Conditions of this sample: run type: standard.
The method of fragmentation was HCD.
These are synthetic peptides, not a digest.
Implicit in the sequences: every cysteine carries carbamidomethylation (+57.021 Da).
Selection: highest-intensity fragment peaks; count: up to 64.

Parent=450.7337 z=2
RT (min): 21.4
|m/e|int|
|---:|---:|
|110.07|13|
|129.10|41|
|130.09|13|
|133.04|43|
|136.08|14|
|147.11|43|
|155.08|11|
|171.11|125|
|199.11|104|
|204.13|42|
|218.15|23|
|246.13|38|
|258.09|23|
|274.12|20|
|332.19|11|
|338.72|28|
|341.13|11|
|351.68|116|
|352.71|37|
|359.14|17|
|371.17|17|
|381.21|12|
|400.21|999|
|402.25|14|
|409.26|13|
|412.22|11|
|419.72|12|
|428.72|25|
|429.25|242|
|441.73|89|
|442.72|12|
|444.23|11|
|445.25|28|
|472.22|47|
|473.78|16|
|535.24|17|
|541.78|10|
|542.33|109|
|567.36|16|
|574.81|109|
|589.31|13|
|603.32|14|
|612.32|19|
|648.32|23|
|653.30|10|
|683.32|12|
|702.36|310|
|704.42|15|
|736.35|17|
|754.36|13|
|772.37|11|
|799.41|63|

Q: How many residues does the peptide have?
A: It contains 8 residues.

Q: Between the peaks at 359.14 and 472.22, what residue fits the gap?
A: Gap: 113.08 | Match: leucine or isoleucine (L/I) | Residue mass: 113.08

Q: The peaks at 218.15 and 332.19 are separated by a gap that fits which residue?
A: The spacing of 114.04 matches asparagine (N), whose residue mass is 114.04.

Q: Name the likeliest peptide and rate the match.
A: TPCLPNAK, confident, 99%

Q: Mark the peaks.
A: y7^2 at 400.21; y6 at 702.36; y4 at 429.25; a2 at 171.11; y6^2 at 351.68; y5 at 542.33; b2 at 199.11; p-H2O^2 at 441.73; y7 at 799.41; b4 at 472.22; y1 at 147.11; imm. C(cam) at 133.04; y1-H2O at 129.10; int(CL-CO) at 246.13; y2 at 218.15; int(PC) at 258.09; int(CL) at 274.12; int(PCL) at 371.17; b3 at 359.14; b7-H2O at 736.35; y1-NH3 at 130.09; b7 at 754.36; b6 at 683.32; b3-H2O at 341.13; a4 at 444.23; y3 at 332.19; y4-NH3 at 412.22; int(PCLPNA) at 653.30

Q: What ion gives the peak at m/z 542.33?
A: The m/z 542.33 peak is y5, meaning the last 5 residues (LPNAK), charge 1+.

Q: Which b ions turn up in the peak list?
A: b2, b3, b4, b6 and b7.